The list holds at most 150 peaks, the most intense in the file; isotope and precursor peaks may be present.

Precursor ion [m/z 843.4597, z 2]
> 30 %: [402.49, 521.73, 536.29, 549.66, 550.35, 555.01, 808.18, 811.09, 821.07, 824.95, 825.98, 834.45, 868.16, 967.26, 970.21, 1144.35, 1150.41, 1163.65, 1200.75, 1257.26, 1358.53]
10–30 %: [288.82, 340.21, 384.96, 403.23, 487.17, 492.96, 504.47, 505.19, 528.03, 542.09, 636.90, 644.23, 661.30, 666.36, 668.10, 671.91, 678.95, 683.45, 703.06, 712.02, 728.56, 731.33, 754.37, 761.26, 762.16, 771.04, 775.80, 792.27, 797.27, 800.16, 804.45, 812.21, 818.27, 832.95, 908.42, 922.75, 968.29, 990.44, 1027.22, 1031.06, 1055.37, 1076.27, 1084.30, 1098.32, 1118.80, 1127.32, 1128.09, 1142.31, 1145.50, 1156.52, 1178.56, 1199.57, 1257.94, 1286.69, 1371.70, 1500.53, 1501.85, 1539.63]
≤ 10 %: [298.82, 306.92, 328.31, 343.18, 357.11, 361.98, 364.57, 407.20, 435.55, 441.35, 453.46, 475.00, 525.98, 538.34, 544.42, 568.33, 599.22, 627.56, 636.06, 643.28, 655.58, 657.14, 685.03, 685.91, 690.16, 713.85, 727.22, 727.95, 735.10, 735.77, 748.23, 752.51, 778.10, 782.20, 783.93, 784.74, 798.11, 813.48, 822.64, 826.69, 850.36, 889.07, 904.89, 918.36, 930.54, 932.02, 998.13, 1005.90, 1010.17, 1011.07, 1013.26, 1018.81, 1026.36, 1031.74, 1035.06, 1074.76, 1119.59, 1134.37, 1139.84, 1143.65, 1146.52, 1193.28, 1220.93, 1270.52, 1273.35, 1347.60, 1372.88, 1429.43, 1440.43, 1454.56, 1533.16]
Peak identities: y3 at 407.20; y4 at 536.29; b6 at 542.09; y6 at 754.37; b8 at 818.27; prec-H2O 2+ at 834.45; y7 at 868.16; y8-H2O at 1013.26; y9 at 1144.35; y9 13C at 1145.50; b11 at 1150.41; y10 at 1257.26; y11 at 1358.53; y12 at 1429.43; y13 at 1500.53; b14 at 1539.63
Top hit: GKAATILYNAFEM(+15.99)IK
Match confidence: 99%
Modifications: oxidation on M13
Molecular formula: C77H124N18O22S
Calculated monoisotopic mass: 1684.8858 Da
Precursor mass error: +11.3 ppm
Intensity explained: 17%
Bonds covered: 10 of 14
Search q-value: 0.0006
Source protein: Small ribosomal subunit protein uS7 (rpsG, A0A2T5IPA7)
Location: 37-51
Taxon: Trichococcus patagoniensis

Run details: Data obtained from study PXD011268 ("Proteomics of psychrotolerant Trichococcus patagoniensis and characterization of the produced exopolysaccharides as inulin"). The sample analysed here came from Trichococcus patagoniensis. Experimental condition: strain: DSM 18806T; material: cells; treatment: growth at 0 °C; extract: French press lysate, in-gel tryptic digest; fraction: gel slice d. Digest: trypsin. Mass spectrometer LTQ Orbitrap, fragmentation CID. Fragments were measured at unit resolution, so match them within 0.5 m/z.